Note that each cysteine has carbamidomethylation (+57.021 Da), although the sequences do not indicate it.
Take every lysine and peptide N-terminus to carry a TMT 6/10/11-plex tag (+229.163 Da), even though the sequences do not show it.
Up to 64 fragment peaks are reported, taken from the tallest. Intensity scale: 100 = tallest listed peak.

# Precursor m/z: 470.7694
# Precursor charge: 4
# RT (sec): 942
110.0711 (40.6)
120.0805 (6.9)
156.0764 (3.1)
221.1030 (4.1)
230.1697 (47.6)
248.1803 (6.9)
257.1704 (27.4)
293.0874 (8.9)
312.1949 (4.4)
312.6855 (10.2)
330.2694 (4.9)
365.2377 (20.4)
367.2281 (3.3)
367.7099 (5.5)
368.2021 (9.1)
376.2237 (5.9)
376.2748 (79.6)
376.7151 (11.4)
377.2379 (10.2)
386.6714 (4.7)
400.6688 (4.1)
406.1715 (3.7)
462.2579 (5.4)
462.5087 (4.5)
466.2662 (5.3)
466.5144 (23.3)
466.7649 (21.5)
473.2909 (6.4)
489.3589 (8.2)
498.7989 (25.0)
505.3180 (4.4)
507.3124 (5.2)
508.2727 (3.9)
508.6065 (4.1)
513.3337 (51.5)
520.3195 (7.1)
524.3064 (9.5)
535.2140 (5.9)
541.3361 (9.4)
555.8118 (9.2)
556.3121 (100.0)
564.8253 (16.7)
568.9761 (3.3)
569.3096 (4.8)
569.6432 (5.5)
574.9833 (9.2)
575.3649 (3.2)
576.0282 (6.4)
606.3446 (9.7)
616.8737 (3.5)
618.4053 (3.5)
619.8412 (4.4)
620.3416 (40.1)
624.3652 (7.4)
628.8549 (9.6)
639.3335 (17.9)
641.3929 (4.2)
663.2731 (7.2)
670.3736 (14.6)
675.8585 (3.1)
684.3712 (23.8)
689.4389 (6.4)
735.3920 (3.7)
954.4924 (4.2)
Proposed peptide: FFDKDQQHK
P(correct): 99%
Modifications: only the fixed ones; Formula: C78[13C]12H137N18[15N]3O22; Explained intensity: 70%; Backbone bonds with an ion: 8 of 8; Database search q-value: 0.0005; Protein match: Fe2OG dioxygenase domain-containing protein (CTHT_0058300, G0SCS9); Protein positions: 169-177; Protein's organism: Chaetomium thermophilum; Precursor neutral mass: 1879.048 Da; Order not shown by the fragments: none
Fragment annotation: 110.07 Imm-H, 120.08 Imm-F, 230.17 cleaved tag, 257.17 y2++, 312.69 y3-NH3++, 376.27 y1, 376.72 y4-NH3++, 377.24 b1, 466.27 precursor-H2O++++, 466.51 precursor-NH3++++, 466.76 precursor-NH3++++ isotope, 473.29 int DK, 498.80 b4++, 513.33 y2, 524.31 b2, 556.31 b5++, 620.34 b6++, 624.37 y3-NH3, 639.33 b3, 641.39 y3, 670.37 y7-NH3++, 675.86 b7-NH3++, 684.37 b7++

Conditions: The biological material was derived from Thermochaetoides thermophila. The proteins had been digested by trypsin. Peptides were fragmented with HCD and the spectra were recorded on Q Exactive Plus.